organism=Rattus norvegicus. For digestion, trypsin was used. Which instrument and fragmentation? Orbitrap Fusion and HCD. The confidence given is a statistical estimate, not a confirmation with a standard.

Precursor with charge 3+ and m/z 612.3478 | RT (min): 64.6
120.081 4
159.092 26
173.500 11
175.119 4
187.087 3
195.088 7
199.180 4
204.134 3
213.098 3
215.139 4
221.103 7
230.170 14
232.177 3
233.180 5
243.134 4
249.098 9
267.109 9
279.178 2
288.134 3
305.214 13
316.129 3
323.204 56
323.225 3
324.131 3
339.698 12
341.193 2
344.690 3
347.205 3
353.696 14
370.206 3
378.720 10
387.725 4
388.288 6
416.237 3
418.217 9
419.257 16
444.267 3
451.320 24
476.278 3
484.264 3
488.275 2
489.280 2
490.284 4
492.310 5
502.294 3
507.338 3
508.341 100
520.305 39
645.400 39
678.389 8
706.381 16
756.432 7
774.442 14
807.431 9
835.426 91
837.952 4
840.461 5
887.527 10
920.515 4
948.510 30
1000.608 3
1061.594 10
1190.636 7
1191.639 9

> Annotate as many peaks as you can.
451.320: y1
508.341: y2
645.400: y3
323.204: y3++
774.442: y4
387.725: y4++
887.527: y5
444.267: y5++
1000.608: y6
419.257: b1
520.305: b2
706.381: b3
835.426: b4
948.510: b5
1061.594: b6
1190.636: b7
756.432: y4-H2O
378.720: y4-H2O++
502.294: b2-H2O
492.310: a2
678.389: a3
807.431: a4
920.515: a5
195.088: int(HG)
215.139: int(EI-CO)
243.134: int(EI)
249.098: int(EH-H2O)
267.109: int(EH)
288.134: int(TW)
316.129: int(WE)
324.131: int(EHG)
159.092: imm(W)
305.214: intact tag
1191.639: b7 13C

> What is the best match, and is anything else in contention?
1. [+304.2071]-NTWEILEHGK[+304.2071] - 99%

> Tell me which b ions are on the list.
b1, b2, b3, b4, b5, b6 and b7.